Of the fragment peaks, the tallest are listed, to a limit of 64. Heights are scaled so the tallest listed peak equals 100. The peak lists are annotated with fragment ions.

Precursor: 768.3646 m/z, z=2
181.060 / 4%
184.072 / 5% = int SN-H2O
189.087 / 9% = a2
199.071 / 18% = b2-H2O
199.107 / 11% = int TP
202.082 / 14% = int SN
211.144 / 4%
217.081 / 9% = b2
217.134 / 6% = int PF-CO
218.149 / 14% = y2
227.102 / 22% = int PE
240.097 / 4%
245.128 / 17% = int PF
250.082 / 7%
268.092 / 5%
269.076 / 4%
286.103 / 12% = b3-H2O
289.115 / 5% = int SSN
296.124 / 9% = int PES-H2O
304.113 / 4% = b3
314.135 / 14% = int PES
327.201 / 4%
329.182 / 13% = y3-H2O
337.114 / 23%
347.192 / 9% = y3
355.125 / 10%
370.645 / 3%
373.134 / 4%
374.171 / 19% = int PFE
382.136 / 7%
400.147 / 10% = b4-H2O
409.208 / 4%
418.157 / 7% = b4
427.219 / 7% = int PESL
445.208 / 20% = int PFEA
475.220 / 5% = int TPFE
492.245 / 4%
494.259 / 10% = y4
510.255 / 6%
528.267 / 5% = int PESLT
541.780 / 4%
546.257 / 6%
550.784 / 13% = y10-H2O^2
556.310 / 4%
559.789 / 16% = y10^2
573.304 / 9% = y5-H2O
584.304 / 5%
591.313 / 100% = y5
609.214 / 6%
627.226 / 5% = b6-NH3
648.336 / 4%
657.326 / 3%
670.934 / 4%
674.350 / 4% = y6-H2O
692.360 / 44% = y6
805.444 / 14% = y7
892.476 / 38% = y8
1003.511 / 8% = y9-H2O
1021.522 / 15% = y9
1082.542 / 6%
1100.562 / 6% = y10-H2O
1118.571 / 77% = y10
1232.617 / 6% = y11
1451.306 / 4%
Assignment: ESSNPESLTPFEAK
Est. probability: 99%
Mods: none; Error: -0.3 ppm; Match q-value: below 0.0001; Observed mass: 1534.715 Da

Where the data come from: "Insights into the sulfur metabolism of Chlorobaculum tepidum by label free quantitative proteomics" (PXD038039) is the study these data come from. Biological source: Chlorobaculum tepidum TLS. The sample: material: whole cell lysate; time: 40 hours post incubation. The proteins underwent trypsin digestion. Ion dissociation was performed by HCD.